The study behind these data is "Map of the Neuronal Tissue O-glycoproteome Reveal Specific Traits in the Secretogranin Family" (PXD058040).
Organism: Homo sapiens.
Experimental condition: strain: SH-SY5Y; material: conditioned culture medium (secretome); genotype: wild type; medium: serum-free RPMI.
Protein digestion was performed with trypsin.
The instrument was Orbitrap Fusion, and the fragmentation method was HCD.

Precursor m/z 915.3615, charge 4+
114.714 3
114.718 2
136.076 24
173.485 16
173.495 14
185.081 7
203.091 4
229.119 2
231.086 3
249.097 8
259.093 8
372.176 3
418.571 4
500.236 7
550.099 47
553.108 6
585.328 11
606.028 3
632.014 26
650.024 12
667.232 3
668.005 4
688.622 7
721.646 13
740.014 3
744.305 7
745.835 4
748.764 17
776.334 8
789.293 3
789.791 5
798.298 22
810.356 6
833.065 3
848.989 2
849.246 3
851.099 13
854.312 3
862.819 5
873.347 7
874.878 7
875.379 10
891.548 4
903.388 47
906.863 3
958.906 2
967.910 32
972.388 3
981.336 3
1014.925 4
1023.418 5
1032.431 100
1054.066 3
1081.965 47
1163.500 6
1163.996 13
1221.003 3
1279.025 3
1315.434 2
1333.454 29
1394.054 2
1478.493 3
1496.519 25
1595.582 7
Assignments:
m/z 136.076: Y immonium
m/z 229.119: int VE
m/z 259.093: b2
m/z 372.176: b3
m/z 500.236: b4
m/z 688.622: y18³⁺
m/z 721.646: y19³⁺
m/z 744.305: b6
m/z 745.835: y13²⁺
m/z 810.356: y14²⁺
m/z 873.347: b7
m/z 874.878: y15²⁺
m/z 875.379: y15²⁺ iso1
m/z 903.388: y16²⁺
m/z 958.906: y17-H2O²⁺
m/z 967.910: y17²⁺
m/z 972.388: y25³⁺
m/z 1023.418: y18-H2O²⁺
m/z 1032.431: y18²⁺
m/z 1081.965: y19²⁺
m/z 1163.500: y20²⁺
m/z 1163.996: y20²⁺ iso1
m/z 1221.003: y21²⁺
m/z 1315.434: b11-H2O
m/z 1333.454: b11
m/z 1496.519: b12
m/z 1595.582: b13
Best candidate: EEIQDEEDDDDYVEEGEEEEEEEEGGLRGEK - 90%
Calculated monoisotopic mass: 3657.4246 Da
Precursor mass error: -2.1 ppm
Matched intensity: 60%
Bond coverage: 14 of 30
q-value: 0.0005
Protein: Acidic leucine-rich nuclear phosphoprotein 32 family member E (ANP32E, Q9BTT0)
Residues: 224-254
Organism: Homo sapiens
Neutral mass: 3657.417 Da